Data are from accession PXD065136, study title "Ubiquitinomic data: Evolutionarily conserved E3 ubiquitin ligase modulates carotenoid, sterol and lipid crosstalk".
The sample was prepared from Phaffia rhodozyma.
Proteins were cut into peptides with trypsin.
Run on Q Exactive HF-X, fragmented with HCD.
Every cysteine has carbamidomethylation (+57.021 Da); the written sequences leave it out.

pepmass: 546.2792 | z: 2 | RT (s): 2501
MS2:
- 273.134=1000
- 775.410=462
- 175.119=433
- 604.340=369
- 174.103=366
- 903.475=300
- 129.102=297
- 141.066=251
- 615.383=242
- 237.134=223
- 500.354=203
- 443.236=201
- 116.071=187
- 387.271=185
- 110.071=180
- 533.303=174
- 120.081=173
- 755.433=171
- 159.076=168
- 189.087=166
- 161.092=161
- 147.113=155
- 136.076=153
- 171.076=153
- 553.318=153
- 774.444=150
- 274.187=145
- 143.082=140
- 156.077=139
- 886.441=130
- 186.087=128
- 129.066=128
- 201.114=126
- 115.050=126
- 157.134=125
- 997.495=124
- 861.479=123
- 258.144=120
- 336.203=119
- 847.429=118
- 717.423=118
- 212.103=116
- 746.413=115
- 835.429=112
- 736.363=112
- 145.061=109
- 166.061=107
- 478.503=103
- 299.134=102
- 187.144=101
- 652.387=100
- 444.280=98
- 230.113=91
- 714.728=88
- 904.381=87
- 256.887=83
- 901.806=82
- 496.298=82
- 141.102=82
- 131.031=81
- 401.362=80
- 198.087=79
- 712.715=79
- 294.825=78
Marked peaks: y1 +R = 175.119, y2 +V = 274.187, y3 +L = 387.271, y4 +L = 500.354, y5 +D = 615.383, y6 +C = 775.410, y7 +Q = 903.475, b2 +ST = 189.087, y7-NH3 = 886.441, y7-H2O²⁺ = 443.236, b2-H2O = 171.076, b3-H2O = 299.134, a2 = 161.092
Best hit: STQCDLLVR (prob. 99%)
Mods: only the fixed ones
Monoisotopic mass: 1090.5441 Da
Precursor mass error: -0.2 ppm
Cleavages seen: 7 of 8
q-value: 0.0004
Protein: Thymidylate kinase (A0A0F7SFT8)
Location: 24-32
Neutral mass: 1090.544 Da
Order not fixed by the main ion series: S1-T2